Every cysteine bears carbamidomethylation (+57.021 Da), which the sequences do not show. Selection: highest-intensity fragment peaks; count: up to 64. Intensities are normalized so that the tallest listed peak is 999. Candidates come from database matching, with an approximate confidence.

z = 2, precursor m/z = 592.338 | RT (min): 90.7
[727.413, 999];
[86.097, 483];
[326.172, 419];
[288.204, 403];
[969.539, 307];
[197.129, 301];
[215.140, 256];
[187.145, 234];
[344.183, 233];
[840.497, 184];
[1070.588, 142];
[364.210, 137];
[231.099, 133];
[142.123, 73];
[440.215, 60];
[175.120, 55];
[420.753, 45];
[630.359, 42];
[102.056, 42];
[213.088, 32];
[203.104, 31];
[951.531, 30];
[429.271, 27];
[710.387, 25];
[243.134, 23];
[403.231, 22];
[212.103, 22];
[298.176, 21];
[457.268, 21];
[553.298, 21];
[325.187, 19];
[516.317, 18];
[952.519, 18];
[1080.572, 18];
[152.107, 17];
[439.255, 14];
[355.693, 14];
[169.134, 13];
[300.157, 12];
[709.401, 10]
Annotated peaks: y1 175.120, y2 288.204, y3 403.231, y4 516.317, y5 630.359, y6 727.413, y6²⁺ 364.210, y7 840.497, y7²⁺ 420.753, y8 969.539, y9 1070.588, b2 215.140, b3 344.183, b4 457.268, y6-H2O 709.401, y6-NH3 710.387, y6-NH3²⁺ 355.693, y8-H2O 951.531, y8-NH3 952.519, b2-H2O 197.129, b3-H2O 326.172, b4-H2O 439.255, a2 187.145, a4 429.271, int(TE-CO) 203.104, int(PN) 212.103, int(TE-H2O) 213.088, int(TE) 231.099, int(EL) 243.134, int(LPN) 325.187, int(PNLD) 440.215, int(PNLDI) 553.298, immonium L/I 86.097, immonium E 102.056
Candidate: ITELPNLDIR, 99%
Modified residues: none; Formula: C52H90N14O17; Share of listed intensity explained: 97%; Bonds covered: 9 of 9; Observed mass: 1182.661 Da; Stretches of unproven order: none

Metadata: The protein sample was treated with trypsin for digestion. Spectra were acquired on Q Exactive.